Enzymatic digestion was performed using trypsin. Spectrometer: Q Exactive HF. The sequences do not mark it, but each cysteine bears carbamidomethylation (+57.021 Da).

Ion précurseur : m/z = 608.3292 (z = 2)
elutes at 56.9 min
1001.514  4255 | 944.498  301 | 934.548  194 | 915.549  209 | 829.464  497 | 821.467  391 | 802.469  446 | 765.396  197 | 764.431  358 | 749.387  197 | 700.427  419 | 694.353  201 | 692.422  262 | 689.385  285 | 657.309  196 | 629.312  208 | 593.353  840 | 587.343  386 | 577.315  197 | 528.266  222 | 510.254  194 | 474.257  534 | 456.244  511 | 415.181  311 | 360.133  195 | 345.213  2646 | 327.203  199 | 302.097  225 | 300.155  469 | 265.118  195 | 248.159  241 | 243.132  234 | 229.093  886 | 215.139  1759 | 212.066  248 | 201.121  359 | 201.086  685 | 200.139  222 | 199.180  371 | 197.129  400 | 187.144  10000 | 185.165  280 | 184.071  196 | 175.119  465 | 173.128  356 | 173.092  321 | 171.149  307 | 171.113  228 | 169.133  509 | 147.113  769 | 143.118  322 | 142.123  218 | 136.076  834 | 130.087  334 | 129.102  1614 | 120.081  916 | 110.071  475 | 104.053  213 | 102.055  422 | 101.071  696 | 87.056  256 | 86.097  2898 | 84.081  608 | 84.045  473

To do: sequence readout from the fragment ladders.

With a charge of 2+, the precursor at m/z 608.3292 amounts to 1214.644 Da as a neutral molecule.

y fragments, read from the C-terminus, starting with one water and one proton (19.018):
y1 147.113: +128.095 = K
y2 248.159: +101.046 = T
y3 345.213: +97.054 = P
y4 474.257: +129.044 = E
y5 587.343: +113.086 = L/I
y6 700.427: +113.084 = L/I
y7 829.464: +129.037 = E
y8 944.498: +115.034 = D
y9 1001.514: +57.016 = G
End of the y ladder to MH+: 214.14 = a gap that may be L/I + T (this step gives no order)

b series, N-terminal residue first, counted from a proton (1.007):
b2 215.139: +214.132 = a gap that may be L/I + T (this step gives no order)
b 629.312: +414.173 = a gap, left open

Sequence with mass gaps: [214.132 Da]GDELLEPTK. Read L as L or I.

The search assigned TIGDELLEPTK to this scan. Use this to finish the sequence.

Gap 214.132 -> TI (214.132)
Peptide mass: 1214.639 Da (calculated).

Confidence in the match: 99%
Fragment ions: a2 at 187.14, y9 at 1001.51, Imm-L/I at 86.10, y3 at 345.21, b2 at 215.14, y1-H2O at 129.10, y1 at 147.11, Imm-K-NH3 at 84.08, y4 at 474.26, y4-H2O at 456.24, y7 at 829.46, Imm-E-H2O at 84.05, Imm-E at 102.06, y6 at 700.43, b2-H2O at 197.13, y5 at 587.34, y1-NH3 at 130.09, internal IG-CO at 143.12, internal IGDE at 415.18, y8 at 944.50, y2 at 248.16, internal EL at 243.13, internal IG at 171.11, internal GDE at 302.10, b6 at 629.31, y3-H2O at 327.20
Another precursor seems to contribute: AEVILTLQEAK/2 at m/z 607.86, with b2 at 201.09, b3 at 300.16, y6 at 689.39, y7 at 802.47, y8 at 915.55